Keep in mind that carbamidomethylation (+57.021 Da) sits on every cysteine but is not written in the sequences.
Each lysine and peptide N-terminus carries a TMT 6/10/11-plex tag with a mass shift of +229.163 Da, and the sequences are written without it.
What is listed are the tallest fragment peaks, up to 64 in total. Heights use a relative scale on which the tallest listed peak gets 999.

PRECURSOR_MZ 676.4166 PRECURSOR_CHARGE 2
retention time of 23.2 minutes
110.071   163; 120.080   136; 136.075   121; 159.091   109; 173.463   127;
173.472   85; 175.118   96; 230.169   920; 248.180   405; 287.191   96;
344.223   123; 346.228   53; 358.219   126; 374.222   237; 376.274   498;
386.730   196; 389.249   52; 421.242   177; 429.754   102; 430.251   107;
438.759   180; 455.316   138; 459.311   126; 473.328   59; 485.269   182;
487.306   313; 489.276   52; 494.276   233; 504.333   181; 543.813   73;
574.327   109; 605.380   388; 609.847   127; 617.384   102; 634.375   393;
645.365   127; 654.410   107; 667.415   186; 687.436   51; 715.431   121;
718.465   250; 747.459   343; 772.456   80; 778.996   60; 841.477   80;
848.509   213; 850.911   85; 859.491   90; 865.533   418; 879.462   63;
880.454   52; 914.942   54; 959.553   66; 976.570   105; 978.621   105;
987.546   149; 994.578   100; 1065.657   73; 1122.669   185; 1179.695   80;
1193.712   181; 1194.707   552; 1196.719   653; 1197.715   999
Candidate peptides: {"GSIFLTQK": "99%"}
Mods: only the fixed ones
Chemical formula: C57[13C]8H108N12[15N]2O16
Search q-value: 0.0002
Protein: Uncharacterized protein (CTHT_0048610, G0SB22)
Position in protein: 26-33
Organism: Chaetomium thermophilum
Stretches of unproven order: none
Peak assignments: tag ion = 230.169, y1 = 376.274, y5 = 865.533, b4 = 634.375, y3 = 605.380, b5 = 747.459, b3 = 487.306, y4 = 718.465, b2 = 374.222, b6 = 848.509, precursor-18^2+ = 667.415, y2 = 504.333, Imm-F = 120.080, a3 = 459.311, y6 = 978.621, b7 = 976.570, b1 = 287.191, y7 = 1065.657, a2 = 346.228

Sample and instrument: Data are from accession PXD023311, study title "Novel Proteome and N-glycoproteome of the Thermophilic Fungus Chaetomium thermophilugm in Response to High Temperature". Sample species: Thermochaetoides thermophila. Digestion was done with trypsin. Spectra were acquired by HCD fragmentation; the instrument was Q Exactive Plus.